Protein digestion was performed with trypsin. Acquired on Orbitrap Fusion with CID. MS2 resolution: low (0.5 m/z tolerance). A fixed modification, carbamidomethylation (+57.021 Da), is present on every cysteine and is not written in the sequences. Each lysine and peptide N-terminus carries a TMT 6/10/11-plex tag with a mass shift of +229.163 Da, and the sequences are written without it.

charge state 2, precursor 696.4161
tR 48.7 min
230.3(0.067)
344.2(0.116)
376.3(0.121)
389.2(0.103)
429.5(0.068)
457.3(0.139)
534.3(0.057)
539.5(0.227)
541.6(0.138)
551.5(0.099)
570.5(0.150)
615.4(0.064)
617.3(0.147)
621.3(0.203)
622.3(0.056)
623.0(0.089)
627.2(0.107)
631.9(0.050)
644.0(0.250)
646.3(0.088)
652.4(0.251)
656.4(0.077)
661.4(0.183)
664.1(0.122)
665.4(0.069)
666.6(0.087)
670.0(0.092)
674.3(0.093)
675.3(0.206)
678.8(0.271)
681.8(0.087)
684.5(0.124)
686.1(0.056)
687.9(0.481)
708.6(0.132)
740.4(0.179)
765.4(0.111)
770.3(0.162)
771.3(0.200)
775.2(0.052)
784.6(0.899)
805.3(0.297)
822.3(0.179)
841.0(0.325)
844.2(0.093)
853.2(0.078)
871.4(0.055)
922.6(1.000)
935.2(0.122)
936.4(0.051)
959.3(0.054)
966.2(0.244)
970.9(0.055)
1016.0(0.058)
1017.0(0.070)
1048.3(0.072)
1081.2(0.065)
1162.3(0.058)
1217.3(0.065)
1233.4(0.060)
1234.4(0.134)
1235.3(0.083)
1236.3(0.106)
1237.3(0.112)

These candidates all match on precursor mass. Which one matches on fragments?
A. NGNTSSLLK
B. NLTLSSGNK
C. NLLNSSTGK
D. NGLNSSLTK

Chosen: C (NLLNSSTGK). Matching the b and y ions to the spectrum gives 5 for A, 6 for B, 14 for C and 4 for D.

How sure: confident, 99%
Fragment matches: b1 (344.2); y1 (376.3); b2 (457.3); y3 (534.3); b3 (570.5); y4 (621.3); y4 13C (622.3); a4 (656.4); b4 (684.5); parent-H2O++ (687.9); y5 (708.6); b5 (771.3); y6 (822.3)